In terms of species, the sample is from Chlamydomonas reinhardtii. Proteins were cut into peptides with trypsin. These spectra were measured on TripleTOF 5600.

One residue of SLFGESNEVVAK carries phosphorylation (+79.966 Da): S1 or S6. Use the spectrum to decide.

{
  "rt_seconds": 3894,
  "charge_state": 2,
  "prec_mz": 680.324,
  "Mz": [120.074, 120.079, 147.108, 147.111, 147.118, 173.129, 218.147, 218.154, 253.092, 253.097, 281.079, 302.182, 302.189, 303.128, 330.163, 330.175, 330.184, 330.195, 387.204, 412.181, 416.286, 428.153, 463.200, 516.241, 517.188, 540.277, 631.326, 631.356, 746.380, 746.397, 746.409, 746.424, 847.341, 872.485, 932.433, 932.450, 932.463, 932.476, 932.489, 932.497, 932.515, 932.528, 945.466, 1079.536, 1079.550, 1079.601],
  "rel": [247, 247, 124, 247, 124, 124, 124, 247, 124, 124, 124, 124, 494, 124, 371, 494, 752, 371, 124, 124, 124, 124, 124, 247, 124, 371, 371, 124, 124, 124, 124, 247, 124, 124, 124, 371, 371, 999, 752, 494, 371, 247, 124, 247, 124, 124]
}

The modification is on S1: S[Phospho]LFGESNEVVAK. Putting the modification on S1 matches y10²⁺ at 540.277, y9 at 932.463 and y10 at 1079.536; putting it on S6 does not.

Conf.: high, 99%
Annotation:
m/z 120.079: imm. F
m/z 147.111: y1
m/z 218.147: y2
m/z 253.097: a2
m/z 330.184: b3-H3PO4
m/z 330.195: y6²⁺
m/z 387.204: b4-H3PO4
m/z 416.286: y4
m/z 428.153: b3
m/z 516.241: b5-H3PO4
m/z 540.277: y10²⁺
m/z 631.326: prec-H3PO4²⁺
m/z 746.409: y7
m/z 932.463: y9
m/z 1079.536: y10